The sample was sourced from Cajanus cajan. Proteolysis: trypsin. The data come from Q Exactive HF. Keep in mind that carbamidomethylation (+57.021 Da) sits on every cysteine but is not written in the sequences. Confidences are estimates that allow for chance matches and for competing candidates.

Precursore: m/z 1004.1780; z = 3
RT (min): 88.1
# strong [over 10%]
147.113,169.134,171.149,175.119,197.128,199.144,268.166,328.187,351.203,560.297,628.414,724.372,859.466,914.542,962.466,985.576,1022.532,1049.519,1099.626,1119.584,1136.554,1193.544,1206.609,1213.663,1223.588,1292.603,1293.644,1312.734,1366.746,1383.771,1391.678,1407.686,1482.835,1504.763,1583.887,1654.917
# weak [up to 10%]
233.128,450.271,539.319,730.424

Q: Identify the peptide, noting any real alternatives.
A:
1. VVEVNEELHSSPALVNSSPYENGWIIK (confident)

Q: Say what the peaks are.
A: y1 (147.113); y6 (730.424); y7 (859.466); y8 (1022.532); y9 (1119.584); y9(2+) (560.297); y10 (1206.609); y11 (1293.644); y12 (1407.686); b2 (199.144); b3 (328.187); b9 (1049.519); b10 (1136.554); b11 (1223.588); b13 (1391.678); b14 (1504.763); a2 (171.149)
Likely also present: GVPVATVAVNNATNAGLLAVR (2+), giving y1 (175.119); y6 (628.414); y9 (914.542); y10 (985.576); y11 (1099.626); y12 (1213.663); y13 (1312.734); y14 (1383.771); y15 (1482.835); y16 (1583.887); y17 (1654.917)